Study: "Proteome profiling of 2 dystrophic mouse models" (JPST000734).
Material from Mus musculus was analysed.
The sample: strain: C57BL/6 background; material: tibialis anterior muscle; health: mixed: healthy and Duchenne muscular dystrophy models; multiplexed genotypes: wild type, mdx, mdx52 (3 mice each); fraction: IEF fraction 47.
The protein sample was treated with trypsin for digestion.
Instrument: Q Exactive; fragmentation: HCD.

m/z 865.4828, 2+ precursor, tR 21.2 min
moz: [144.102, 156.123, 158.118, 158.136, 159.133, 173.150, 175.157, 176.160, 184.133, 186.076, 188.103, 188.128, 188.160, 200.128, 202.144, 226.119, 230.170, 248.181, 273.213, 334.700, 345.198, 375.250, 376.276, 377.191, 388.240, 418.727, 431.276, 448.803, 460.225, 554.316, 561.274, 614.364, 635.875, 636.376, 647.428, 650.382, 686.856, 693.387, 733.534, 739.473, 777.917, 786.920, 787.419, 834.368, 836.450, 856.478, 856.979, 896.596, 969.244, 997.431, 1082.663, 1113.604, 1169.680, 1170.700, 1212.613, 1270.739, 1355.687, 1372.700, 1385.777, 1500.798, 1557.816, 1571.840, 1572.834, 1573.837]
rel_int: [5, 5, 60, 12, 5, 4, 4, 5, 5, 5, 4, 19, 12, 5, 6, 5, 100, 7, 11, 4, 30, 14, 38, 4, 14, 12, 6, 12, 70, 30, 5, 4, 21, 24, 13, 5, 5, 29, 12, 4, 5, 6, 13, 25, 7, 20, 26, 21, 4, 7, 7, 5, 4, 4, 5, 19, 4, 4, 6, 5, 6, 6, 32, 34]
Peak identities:
230.17,tag ion
345.20,b1
376.28,y1
460.23,b2
561.27,b3
635.88,y7(2+)
636.38,y7(2+) 13C
693.39,y8(2+)
733.53,y2
834.37,b6
856.48,precursor-H2O(2+)
856.98,precursor-H2O(2+) 13C
896.60,y3
997.43,b7
1082.66,y5
1270.74,y7
1385.78,y8
Match: [TMT6plex]-N[Deamidated]DTSGEYK[TMT6plex]K[TMT6plex] - near certain, 99%
PTMs: a TMT 6/10/11-plex tag on the N-terminus, deamidation on N1, a TMT 6/10/11-plex tag on K8 and a TMT 6/10/11-plex tag on K9
Chemical formula: C67[13C]12H127N14[15N]3O25
Calculated monoisotopic mass: 1728.9503 Da
Intensity explained: 50%